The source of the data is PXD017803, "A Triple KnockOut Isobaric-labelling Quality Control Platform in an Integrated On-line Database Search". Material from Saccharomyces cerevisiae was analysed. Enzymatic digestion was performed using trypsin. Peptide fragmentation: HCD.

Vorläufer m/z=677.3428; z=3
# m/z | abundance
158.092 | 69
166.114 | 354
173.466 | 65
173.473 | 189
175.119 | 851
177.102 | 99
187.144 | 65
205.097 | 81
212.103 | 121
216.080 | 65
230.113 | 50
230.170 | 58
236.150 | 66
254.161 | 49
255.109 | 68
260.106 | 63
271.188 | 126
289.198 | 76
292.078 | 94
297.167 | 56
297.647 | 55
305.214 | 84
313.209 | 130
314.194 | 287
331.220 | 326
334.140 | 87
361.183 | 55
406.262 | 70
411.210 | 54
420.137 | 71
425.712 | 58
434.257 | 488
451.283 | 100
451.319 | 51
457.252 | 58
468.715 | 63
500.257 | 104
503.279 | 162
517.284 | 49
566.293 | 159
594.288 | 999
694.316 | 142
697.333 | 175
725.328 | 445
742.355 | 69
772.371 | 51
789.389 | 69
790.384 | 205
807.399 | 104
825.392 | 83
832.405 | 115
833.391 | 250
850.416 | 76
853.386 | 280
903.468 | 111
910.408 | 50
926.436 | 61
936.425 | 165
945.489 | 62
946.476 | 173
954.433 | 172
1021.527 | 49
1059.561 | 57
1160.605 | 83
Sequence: (itraq8)-EC(cam)MQTLLGFEADRR
How sure: near certain
Mods: an iTRAQ 8-plex tag on the N-terminus and carbamidomethylation on C2; Chemical formula: C78[13C]7H140N25[15N]O27S2; Theoretical neutral mass: 2029.0028 Da; Cleavages seen: 9 of 13; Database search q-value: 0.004; Protein's organism: Saccharomyces cerevisiae; Observed mass: 2029.007 Da
Fragment assignments: 594.288 -> b2, 175.119 -> y1, 434.257 -> b1, 725.328 -> b3, 166.114 -> y2++, 331.220 -> y2, 314.194 -> y2-NH3, 853.386 -> b4, 833.391 -> y7-NH3, 697.333 -> a3, 946.476 -> y8-NH3, 954.433 -> b5, 936.425 -> b5-H2O, 566.293 -> a2, 313.209 -> y2-H2O, 212.103 -> QT-H2O internal, 832.405 -> y7-H2O, 500.257 -> y4-NH3, 177.102 -> GF-CO internal, 292.078 -> C(cam)M internal, 334.140 -> GFE internal, 305.214 -> whole tag, 1160.605 -> y10-NH3, 825.392 -> a4, 205.097 -> GF internal, 850.416 -> y7, 420.137 -> C(cam)MQ internal, 406.262 -> a1, 158.092 -> y1-NH3, 260.106 -> MQ internal, 945.489 -> y8-H2O, 926.436 -> a5, 425.712 -> y7++, 1059.561 -> y9-NH3, 230.113 -> QT internal, 517.284 -> y4